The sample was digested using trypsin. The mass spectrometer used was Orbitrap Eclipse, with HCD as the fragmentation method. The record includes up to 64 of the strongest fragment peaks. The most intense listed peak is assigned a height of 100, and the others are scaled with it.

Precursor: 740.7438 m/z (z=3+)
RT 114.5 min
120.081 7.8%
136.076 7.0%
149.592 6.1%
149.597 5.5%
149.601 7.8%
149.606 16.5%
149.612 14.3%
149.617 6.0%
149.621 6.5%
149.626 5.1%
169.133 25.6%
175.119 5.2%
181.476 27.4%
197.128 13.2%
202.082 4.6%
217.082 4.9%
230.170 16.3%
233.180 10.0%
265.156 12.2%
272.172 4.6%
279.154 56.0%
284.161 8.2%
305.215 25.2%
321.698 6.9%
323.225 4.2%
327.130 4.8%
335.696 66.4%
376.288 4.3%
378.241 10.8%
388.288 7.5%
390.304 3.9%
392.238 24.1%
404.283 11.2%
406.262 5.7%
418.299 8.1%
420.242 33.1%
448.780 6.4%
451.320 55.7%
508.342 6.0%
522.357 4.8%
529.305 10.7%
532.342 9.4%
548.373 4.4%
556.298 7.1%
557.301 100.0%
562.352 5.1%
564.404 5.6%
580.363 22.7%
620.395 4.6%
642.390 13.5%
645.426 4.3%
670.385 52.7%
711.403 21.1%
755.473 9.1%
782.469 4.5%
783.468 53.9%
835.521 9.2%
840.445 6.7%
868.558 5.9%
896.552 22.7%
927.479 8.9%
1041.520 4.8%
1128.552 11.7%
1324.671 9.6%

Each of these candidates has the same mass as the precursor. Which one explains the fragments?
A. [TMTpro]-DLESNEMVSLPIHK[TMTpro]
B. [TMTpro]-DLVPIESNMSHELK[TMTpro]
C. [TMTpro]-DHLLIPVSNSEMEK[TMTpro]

C, i.e. [TMTpro]-DHLLIPVSNSEMEK[TMTpro].

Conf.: 0.99
Assigned peaks:
internal PV-CO 169.133
internal PV 197.128
internal SN 202.082
internal SE 217.082
b2++ 279.154
internal PVS 284.161
intact tag 305.215
b3++ 335.696
b4++ 392.238
b1 420.242
b5++ 448.780
y1 451.320
a2 529.305
b2 557.301
y2-H2O 562.352
y2 580.363
a3 642.390
b3 670.385
y3 711.403
a4 755.473
b4 783.468
y4 840.445
a5 868.558
b5 896.552
y5 927.479
y6 1041.520
y7 1128.552
y9 1324.671